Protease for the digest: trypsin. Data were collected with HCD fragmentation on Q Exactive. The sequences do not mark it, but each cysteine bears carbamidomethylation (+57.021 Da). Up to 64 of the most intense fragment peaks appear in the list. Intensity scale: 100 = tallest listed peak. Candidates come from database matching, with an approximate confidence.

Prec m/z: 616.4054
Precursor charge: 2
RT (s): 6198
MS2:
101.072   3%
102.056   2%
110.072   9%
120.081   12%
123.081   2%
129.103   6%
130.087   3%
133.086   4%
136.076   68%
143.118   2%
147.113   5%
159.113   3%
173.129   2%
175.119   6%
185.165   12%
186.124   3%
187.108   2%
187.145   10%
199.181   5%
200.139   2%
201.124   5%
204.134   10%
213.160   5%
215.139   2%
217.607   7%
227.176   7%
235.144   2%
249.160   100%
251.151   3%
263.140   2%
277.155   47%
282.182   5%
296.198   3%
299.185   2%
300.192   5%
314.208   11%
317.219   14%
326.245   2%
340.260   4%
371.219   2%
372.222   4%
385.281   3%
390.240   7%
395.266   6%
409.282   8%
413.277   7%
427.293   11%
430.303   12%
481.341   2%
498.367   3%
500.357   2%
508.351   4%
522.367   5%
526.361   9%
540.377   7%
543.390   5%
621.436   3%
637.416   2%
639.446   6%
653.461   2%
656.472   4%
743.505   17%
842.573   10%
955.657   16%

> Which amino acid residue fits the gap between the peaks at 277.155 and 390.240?
Gap of 113.085 observed, consistent with residue mass 113.084 for leucine or isoleucine (L/I).

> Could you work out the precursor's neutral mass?
That works out to 1230.796 Da: (m/z − 1.00728) × 2.

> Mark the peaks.
- y1-18, 129.103
- y1-17, 130.087
- imm(Y), 136.076
- y1, 147.113
- int. SL-28, 173.129
- int. LV-28, 185.165
- y2-18, 186.124
- y2-17, 187.108
- int. IL-28, 199.181
- int. SL, 201.124
- y2, 204.134
- int. LV, 213.160
- int. IL, 227.176
- a2, 249.160
- b2, 277.155
- int. SLI-18, 296.198
- y3-17, 300.192
- int. SLI, 314.208
- y3, 317.219
- int. ILV, 326.245
- int. LIL, 340.260
- b3, 390.240
- y4-17, 413.277
- int. SLIL, 427.293
- y4, 430.303
- y5-17, 526.361
- y5, 543.390
- y6-17, 639.446
- y6, 656.472
- y7, 743.505
- y8, 842.573
- y9, 955.657

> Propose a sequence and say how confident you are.
YILVSLILLGK (confidence 0.99)

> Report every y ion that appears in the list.
y1, y2, y3, y4, y5, y6, y7, y8 and y9.

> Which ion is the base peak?
At m/z 249.160 the ion is a2, which denotes the first 2 residues (YI), charge 1+, minus CO.